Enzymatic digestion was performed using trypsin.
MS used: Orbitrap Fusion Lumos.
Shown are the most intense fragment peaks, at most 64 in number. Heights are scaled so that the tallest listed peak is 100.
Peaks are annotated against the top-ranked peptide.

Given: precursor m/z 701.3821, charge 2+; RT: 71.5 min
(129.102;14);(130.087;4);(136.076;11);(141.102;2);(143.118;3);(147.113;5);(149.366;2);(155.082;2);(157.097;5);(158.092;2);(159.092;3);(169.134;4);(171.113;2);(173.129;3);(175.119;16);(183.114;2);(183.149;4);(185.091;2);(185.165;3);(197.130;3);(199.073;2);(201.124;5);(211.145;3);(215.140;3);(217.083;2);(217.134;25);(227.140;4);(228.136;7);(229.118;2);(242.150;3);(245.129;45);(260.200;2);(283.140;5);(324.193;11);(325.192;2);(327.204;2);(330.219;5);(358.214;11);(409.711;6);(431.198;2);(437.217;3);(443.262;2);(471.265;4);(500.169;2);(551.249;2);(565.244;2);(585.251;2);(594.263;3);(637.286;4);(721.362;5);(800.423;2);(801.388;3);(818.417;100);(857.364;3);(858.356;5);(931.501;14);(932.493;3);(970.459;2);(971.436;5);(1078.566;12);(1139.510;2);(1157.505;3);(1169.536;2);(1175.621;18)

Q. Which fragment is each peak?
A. 175.119 y1+, 437.217 y3+, 721.362 y6+, 818.417 y7+, 409.711 y7++, 931.501 y8+, 1078.566 y9+, 1175.621 y10+, 227.140 b2+, 324.193 b3+, 471.265 b4+, 158.092 y1-NH3+, 801.388 y7-NH3+, 155.082 int. PG, 183.149 int. LP-CO, 211.145 int. LP, 217.134 int. PF-CO, 228.136 int. QV, 245.129 int. PF, 283.140 int. PGQ, 358.214 int. LPF

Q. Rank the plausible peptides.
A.
1. (ac)-ALPFLPGQVFDR | 0.99